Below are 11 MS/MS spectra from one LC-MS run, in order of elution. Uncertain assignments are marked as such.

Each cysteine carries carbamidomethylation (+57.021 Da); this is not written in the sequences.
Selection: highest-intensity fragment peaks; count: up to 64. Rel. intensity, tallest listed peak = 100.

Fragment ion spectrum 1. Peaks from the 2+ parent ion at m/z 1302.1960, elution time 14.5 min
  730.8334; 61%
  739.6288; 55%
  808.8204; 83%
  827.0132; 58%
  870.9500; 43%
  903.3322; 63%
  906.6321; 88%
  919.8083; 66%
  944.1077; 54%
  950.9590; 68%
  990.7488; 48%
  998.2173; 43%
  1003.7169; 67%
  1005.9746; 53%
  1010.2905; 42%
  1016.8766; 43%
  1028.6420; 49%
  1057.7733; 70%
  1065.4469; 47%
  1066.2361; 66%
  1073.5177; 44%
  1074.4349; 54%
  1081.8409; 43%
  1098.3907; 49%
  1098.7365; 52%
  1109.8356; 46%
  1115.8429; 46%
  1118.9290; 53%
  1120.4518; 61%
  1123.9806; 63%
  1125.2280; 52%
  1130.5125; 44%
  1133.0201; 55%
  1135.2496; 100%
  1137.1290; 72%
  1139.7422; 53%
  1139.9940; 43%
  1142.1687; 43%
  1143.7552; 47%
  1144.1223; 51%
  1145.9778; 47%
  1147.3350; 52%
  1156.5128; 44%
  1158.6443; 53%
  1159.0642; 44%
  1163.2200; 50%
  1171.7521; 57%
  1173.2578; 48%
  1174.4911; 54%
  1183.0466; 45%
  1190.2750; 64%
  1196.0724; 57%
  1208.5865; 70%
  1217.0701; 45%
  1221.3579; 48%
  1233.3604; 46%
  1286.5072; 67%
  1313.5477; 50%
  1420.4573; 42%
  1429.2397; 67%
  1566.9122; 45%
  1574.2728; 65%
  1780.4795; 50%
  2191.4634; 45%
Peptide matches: unidentified

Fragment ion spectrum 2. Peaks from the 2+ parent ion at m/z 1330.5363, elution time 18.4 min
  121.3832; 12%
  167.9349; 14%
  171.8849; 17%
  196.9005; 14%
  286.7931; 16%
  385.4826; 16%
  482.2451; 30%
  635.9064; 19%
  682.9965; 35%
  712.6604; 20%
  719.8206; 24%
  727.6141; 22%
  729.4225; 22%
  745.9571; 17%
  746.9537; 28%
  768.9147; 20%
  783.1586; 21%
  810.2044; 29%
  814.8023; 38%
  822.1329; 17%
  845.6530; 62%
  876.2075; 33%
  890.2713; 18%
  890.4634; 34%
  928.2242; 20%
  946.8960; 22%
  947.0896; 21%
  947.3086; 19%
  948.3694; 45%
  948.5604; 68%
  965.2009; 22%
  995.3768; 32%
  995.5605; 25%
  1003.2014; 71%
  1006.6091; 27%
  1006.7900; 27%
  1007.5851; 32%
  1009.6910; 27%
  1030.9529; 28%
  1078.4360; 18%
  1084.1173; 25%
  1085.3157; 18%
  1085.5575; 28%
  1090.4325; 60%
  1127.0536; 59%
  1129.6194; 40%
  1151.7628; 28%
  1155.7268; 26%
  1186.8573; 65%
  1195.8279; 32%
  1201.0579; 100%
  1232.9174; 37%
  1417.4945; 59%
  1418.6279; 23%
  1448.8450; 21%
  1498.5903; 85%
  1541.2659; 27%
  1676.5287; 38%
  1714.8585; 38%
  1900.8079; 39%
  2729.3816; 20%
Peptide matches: no reliable match

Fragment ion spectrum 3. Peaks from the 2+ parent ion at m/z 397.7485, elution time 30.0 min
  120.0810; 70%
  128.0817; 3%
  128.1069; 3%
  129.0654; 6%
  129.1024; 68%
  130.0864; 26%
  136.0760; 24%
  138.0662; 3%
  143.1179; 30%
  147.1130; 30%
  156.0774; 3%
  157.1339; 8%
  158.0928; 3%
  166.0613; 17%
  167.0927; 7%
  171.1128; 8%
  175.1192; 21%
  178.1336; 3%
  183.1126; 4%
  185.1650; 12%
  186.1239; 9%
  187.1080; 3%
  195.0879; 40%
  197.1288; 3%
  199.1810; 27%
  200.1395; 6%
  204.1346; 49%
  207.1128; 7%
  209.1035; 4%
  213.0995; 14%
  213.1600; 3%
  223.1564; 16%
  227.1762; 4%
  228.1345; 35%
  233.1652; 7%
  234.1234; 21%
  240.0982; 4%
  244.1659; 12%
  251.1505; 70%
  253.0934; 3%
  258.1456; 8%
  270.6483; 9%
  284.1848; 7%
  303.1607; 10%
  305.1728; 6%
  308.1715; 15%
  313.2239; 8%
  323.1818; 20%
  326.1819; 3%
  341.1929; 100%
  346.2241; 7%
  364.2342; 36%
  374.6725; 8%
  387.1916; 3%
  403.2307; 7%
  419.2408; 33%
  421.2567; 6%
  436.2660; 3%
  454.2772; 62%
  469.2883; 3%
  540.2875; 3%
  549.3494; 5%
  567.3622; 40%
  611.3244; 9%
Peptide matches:
1) GGLILHGK: 0.90
PTMs: none | Molecular formula: C36H63N11O9 | Precursor mass error: +1.8 ppm | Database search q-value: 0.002
Ion assignments: 129.1024 (y1-H2O+); 130.0864 (y1-NH3+); 147.1130 (y1+); 186.1239 (y2-H2O+); 187.1080 (y2-NH3+); 200.1395 (a3+); 204.1346 (y2+); 228.1345 (b3+); 284.1848 (y5++); 308.1715 (int(LHG)); 323.1818 (y3-H2O+); 341.1929 (y3+); 364.2342 (int(ILH)); 421.2567 (int(ILHG)); 436.2660 (y4-H2O+); 454.2772 (y4+); 567.3622 (y5+)

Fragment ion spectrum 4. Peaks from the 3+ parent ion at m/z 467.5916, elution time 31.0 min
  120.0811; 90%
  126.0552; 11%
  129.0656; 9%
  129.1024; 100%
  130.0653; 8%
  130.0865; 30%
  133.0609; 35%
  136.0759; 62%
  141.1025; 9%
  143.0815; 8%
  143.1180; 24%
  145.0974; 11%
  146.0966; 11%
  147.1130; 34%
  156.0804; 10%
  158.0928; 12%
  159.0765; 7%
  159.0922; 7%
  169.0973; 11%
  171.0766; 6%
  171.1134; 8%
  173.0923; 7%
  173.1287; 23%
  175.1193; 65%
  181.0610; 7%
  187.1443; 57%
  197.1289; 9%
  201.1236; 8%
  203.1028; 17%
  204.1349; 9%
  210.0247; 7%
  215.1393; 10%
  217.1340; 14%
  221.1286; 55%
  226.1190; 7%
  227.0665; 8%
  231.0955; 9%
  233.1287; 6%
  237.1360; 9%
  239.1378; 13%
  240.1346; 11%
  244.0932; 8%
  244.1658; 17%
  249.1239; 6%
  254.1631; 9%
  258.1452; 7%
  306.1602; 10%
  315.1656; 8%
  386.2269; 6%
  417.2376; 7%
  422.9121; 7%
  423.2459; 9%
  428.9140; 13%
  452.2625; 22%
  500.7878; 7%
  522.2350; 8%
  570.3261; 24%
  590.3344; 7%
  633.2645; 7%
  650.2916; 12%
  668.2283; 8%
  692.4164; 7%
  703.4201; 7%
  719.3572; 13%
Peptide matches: no confident match

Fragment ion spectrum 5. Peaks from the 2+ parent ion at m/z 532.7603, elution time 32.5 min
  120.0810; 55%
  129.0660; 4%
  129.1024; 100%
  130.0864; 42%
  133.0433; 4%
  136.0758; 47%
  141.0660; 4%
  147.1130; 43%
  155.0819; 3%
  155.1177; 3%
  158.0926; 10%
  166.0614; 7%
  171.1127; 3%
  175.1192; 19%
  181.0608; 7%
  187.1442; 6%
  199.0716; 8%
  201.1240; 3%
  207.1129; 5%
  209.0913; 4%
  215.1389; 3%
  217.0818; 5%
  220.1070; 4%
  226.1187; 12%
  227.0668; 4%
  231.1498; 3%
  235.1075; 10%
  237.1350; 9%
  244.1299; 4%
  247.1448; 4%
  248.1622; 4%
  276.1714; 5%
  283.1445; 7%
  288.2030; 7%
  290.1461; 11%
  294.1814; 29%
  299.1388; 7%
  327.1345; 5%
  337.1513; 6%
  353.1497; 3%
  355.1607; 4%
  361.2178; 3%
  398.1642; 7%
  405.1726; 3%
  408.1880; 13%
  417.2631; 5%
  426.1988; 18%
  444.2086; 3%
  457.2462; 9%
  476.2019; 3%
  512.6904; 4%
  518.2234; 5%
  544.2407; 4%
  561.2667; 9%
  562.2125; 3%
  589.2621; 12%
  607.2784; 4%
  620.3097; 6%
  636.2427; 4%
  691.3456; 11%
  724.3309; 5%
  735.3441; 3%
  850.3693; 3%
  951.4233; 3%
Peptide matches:
1) EDKAYYFK with an M+1 precursor: 0.90
PTMs: none | Molecular formula: C51H70N10O15
Ion assignments: 120.0810 (immonium F); 129.1024 (y1-H2O+); 130.0864 (y1-NH3+); 136.0758 (immonium Y); 147.1130 (y1+); 207.1129 (int(AY-CO)); 217.0818 (a2+); 227.0668 (b2-H2O+); 235.1075 (int(AY)); 244.1299 (int(DK)); 276.1714 (y2-H2O+); 294.1814 (y2+); 299.1388 (int(YY-CO)); 327.1345 (int(YY)); 355.1607 (b3-H2O+); 426.1988 (b4-H2O+); 444.2086 (b4+); 457.2462 (y3+); 589.2621 (b5-H2O+); 607.2784 (b5+); 620.3097 (y4+); 691.3456 (y5+)

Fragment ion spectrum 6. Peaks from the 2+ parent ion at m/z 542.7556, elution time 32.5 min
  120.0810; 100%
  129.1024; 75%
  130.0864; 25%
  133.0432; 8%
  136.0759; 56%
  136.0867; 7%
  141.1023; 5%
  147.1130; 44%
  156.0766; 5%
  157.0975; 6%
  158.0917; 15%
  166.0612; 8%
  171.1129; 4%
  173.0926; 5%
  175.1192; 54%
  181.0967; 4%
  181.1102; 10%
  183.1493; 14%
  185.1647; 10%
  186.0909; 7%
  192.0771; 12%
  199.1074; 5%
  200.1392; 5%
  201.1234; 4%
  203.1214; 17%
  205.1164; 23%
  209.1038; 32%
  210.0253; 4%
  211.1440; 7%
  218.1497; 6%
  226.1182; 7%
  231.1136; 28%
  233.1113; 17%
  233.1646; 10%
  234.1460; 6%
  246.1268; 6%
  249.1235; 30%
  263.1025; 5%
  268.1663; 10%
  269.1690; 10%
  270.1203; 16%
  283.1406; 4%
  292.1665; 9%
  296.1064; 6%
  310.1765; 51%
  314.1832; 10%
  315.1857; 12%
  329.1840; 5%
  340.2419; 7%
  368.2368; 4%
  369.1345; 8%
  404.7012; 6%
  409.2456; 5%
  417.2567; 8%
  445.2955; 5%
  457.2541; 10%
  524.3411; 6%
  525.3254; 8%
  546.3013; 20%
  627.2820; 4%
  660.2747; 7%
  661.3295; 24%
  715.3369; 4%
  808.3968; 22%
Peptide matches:
1) EFFDENKR: 0.85
PTMs: none | Molecular formula: C48H69N13O16 | Precursor mass error: -1.7 ppm | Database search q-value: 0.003
Ion assignments: 120.0810 (immonium F); 158.0917 (y1-NH3+); 175.1192 (y1+); 249.1235 (a2+); 404.7012 (y6++); 417.2567 (y3+); 546.3013 (y4+); 661.3295 (y5+); 808.3968 (y6+)

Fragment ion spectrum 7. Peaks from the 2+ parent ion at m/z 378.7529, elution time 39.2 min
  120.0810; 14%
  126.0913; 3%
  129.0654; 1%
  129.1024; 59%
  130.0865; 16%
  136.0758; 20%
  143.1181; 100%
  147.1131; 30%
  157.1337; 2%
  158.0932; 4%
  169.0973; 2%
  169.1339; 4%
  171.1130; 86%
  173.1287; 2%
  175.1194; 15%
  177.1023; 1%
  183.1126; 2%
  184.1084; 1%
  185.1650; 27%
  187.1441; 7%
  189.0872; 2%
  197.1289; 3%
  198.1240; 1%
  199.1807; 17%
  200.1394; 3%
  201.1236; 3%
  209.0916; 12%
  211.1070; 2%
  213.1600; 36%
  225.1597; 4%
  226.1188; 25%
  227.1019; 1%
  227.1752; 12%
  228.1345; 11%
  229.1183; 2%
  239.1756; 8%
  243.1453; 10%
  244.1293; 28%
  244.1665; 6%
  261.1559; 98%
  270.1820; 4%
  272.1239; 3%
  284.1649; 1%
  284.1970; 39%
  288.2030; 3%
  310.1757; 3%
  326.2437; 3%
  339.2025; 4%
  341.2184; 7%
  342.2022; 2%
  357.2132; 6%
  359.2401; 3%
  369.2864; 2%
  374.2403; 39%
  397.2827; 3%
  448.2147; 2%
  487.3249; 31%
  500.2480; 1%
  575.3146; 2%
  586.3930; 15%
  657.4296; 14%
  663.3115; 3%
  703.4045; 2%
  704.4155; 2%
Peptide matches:
1) VAVLINK: 0.95
PTMs: none | Molecular formula: C35H65N9O9 | Precursor mass error: +1.0 ppm | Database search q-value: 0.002
Ion assignments: 129.1024 (y1-H2O+); 130.0865 (y1-NH3+); 143.1181 (a2+); 147.1131 (y1+); 171.1130 (b2+); 185.1650 (int(VL-CO)); 199.1807 (int(LI-CO)); 200.1394 (int(IN-CO)); 213.1600 (int(VL)); 227.1752 (int(LI)); 228.1345 (int(IN)); 243.1453 (y2-H2O+); 244.1293 (y2-NH3+); 244.1665 (y4++); 261.1559 (y2+); 270.1820 (b3+); 284.1970 (int(AVL)); 326.2437 (int(VLI)); 341.2184 (int(LIN)); 357.2132 (y3-NH3+); 374.2403 (y3+); 397.2827 (int(AVLI)); 487.3249 (y4+); 586.3930 (y5+); 657.4296 (y6+)

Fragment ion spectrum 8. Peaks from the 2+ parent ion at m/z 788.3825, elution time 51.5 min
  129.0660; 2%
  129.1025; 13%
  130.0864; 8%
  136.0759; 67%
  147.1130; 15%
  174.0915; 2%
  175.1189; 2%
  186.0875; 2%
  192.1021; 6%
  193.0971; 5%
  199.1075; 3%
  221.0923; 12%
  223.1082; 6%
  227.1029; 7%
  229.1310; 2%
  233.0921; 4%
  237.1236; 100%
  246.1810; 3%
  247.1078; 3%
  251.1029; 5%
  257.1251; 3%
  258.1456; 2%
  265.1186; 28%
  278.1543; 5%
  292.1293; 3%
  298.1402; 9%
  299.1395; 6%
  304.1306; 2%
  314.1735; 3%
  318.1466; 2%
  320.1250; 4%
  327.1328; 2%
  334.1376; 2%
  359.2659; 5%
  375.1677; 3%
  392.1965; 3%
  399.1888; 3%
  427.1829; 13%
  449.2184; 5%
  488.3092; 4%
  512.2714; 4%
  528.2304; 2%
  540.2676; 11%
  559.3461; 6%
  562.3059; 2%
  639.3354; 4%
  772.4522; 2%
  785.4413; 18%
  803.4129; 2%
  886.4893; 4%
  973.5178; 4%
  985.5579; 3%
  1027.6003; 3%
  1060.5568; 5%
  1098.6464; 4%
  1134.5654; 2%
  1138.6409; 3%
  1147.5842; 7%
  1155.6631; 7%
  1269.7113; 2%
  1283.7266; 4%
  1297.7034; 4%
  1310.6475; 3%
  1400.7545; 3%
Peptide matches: unidentified
Several fragments fit a peptide of similar m/z: YGAGAGAVRPIIGNMK, charge 2, m/z 787.93; its peaks: 147.1130 (y1+); 221.0923 (b2+); 278.1543 (y2+); 292.1293 (b3+); 392.1965 (y3+); 449.2184 (y4+); 562.3059 (y5+); 803.4129 (b9+); 1098.6464 (y10+); 1155.6631 (y11+); 1283.7266 (y13+); 1297.7034 (b14+)

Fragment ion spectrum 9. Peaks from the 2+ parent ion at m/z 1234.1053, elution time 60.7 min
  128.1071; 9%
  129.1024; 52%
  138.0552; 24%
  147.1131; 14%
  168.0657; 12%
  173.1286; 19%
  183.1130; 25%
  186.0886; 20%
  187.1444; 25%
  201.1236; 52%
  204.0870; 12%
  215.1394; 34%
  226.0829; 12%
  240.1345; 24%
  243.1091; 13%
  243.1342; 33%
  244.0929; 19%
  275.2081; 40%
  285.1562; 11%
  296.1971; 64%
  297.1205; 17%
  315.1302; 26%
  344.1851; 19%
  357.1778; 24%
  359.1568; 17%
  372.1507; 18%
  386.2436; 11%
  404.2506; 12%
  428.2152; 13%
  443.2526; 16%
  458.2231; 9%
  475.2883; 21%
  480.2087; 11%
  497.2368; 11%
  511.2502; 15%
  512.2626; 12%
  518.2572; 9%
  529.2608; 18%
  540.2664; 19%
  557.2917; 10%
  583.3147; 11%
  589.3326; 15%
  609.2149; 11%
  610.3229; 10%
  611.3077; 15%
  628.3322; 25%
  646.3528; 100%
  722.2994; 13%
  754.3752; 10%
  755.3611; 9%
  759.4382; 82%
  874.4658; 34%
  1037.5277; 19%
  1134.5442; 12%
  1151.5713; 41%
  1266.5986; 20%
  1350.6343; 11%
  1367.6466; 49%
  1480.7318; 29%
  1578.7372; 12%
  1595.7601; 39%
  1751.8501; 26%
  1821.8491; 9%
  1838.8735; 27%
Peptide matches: unidentified
Several fragments fit a peptide of similar m/z: VTIENASGVDITDNYDIGNAEKK, charge 2, m/z 1233.60; its peaks: 147.1131 (y1+); 201.1236 (b2+); 275.2081 (y2+); 404.2506 (y3+); 443.2526 (b4+); 475.2883 (y4+); 557.2917 (b5+); 589.3326 (y5+); 628.3322 (b6+); 646.3528 (y6+); 759.4382 (y7+); 874.4658 (y8+); 1037.5277 (y9+); 1151.5713 (y10+); 1266.5986 (y11+); 1367.6466 (y12+); 1480.7318 (y13+); 1595.7601 (y14+); 1751.8501 (y16+); 1838.8735 (y17+)

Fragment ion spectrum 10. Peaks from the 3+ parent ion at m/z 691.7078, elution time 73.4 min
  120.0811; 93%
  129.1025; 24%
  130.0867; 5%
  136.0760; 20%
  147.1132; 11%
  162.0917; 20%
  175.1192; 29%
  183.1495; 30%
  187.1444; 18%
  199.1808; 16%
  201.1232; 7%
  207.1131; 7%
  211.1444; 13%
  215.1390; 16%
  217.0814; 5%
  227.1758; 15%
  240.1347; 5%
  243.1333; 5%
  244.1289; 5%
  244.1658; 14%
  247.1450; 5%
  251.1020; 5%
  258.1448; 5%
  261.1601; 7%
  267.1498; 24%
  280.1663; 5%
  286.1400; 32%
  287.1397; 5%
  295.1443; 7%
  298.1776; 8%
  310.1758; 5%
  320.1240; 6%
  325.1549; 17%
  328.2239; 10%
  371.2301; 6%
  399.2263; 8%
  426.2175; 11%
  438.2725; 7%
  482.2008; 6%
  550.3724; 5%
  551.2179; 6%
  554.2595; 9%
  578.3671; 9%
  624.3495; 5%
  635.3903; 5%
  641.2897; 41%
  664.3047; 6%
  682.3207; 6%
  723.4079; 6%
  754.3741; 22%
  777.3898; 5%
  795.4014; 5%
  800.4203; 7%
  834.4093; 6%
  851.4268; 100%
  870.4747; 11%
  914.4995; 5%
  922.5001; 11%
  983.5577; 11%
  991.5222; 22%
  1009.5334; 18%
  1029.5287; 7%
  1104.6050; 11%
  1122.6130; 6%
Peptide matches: no reliable match

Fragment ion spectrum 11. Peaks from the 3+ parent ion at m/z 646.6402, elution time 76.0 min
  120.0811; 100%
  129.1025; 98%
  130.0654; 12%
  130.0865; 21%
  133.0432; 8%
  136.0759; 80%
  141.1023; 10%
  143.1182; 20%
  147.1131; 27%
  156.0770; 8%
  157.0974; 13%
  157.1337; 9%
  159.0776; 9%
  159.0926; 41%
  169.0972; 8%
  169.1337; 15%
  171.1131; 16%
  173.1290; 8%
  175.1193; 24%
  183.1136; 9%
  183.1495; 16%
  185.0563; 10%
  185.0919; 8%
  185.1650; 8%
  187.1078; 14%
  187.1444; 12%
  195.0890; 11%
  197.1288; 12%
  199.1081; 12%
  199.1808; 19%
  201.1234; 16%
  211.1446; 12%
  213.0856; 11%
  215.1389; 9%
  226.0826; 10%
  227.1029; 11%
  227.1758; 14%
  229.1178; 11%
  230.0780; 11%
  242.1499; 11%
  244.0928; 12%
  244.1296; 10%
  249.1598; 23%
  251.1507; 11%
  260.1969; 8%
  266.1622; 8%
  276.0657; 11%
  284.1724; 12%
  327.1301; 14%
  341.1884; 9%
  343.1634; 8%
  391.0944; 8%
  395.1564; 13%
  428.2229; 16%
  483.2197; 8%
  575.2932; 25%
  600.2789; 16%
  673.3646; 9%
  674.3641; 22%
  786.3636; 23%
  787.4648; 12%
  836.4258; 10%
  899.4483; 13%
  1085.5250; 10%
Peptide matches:
1) QDVSALDCDFLVFSGHK: 0.99
PTMs: only the fixed ones | Molecular formula: C85H128N22O28S | Precursor mass error: -0.1 ppm | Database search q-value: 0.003
Ion assignments: 120.0811 (immonium F); 129.1025 (y1-H2O+); 130.0865 (y1-NH3+); 133.0432 (immonium C(cam)); 147.1131 (y1+); 226.0826 (b2-H2O+); 244.0928 (b2+); 266.1622 (y2-H2O+); 284.1724 (y2+); 341.1884 (y3+); 343.1634 (b3+); 391.0944 (int(DCD)); 428.2229 (y4+); 483.2197 (b5-H2O+); 575.2932 (y5+); 674.3641 (y6+)

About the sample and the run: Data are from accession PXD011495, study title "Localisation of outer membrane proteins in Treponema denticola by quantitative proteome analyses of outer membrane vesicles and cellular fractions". Taxonomy: Treponema denticola ATCC 35405. Digestion enzyme: trypsin. Instrument used: Q Exactive. Fragmentation used: HCD.